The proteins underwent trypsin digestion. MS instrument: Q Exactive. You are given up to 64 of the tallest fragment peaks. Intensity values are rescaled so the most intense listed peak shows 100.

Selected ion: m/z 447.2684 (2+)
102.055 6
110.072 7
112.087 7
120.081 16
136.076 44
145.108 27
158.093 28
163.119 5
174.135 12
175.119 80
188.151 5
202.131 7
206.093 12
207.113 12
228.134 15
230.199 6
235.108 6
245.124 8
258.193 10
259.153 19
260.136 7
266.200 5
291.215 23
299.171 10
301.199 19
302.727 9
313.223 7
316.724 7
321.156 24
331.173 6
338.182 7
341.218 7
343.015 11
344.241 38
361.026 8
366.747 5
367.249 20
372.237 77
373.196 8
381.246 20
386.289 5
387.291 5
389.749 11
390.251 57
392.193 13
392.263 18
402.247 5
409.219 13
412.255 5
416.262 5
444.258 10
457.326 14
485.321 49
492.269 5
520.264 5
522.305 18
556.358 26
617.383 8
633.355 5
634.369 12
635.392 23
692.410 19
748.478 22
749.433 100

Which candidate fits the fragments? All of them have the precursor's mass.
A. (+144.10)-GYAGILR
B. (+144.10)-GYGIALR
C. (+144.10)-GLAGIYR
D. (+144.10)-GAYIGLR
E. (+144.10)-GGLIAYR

Candidate E: (+144.10)-GGLIAYR.

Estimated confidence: 0.99
Annotation: 112.087 (imm. R-NH3) | 136.076 (imm. Y) | 145.108 (whole tag) | 158.093 (y1-NH3) | 174.135 (a1) | 175.119 (y1) | 202.131 (b1) | 207.113 (internal AY-CO) | 235.108 (internal AY) | 259.153 (b2) | 321.156 (y2-NH3) | 338.182 (y2) | 344.241 (a3) | 372.237 (b3) | 392.193 (y3-NH3) | 409.219 (y3) | 457.326 (a4) | 485.321 (b4) | 522.305 (y4) | 556.358 (b5) | 635.392 (y5) | 692.410 (y6)